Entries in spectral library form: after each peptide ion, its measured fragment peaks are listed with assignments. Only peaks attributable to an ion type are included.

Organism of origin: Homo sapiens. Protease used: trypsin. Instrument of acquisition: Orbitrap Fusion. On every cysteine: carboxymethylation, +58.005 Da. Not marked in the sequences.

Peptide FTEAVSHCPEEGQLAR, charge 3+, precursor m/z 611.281
  110.071 23 imm H
  120.081 87 imm F
  175.120 13 y1
  187.108 9 internal VS
  221.129 49 a2
  231.115 14 b2-H2O
  249.124 24 b2
  359.240 10 y3
  544.325 19 y5
  599.275 20 y10^2
  642.795 18 y11^2
  673.366 15 y6
  727.843 22 y13^2
  783.362 19 y14-H2O^2
  783.861 20 y14-NH3^2
  792.366 31 y14^2
  792.865 39 y14^2 iso1
  842.893 19 y15^2
  843.391 26 y15^2 iso1
  899.464 100 y8
  1060.475 50 y9
Confidence: 99%

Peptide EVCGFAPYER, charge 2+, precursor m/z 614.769
  120.081 20 imm F
  136.077 5 imm Y
  175.120 17 y1
  201.125 69 a2
  211.110 9 b2-H2O
  219.045 13 internal CG
  229.120 16 b2
  304.164 4 y2
  366.115 13 internal CGF
  372.126 12 b3-H2O
  429.148 20 b4-H2O
  547.257 12 y4-NH3
  564.282 100 y4
  635.320 73 y5
  782.389 20 y6
  839.411 52 y7
  1000.425 86 y8
Confidence: 99%

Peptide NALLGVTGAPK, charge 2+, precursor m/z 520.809
  129.102 32 y1-H2O
  130.086 9 y1-NH3
  147.113 14 y1
  158.093 53 a2
  186.088 48 b2
  199.181 9 internal LL-CO
  226.156 8 y2-H2O
  227.176 6 internal LL
  244.166 55 y2
  271.178 11 a3
  281.163 9 b3-H2O
  282.146 11 b3-NH3
  299.173 76 b3
  372.227 12 y4
  473.275 21 y5
  572.344 10 y6
  629.367 100 y7
  742.451 94 y8
  855.536 42 y9
Confidence: 99%

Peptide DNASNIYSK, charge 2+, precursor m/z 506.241
  129.102 100 y1-H2O
  130.086 26 y1-NH3
  136.076 58 imm Y
  147.113 58 y1
  212.068 16 b2-H2O
  213.052 16 b2-NH3
  230.077 54 b2
  234.146 37 y2
  386.206 17 internal ASNI
  397.210 41 y3
  497.244 16 parent-H2O^2
  624.344 25 y5
  711.374 42 y6
  782.404 31 y7
Confidence: 99%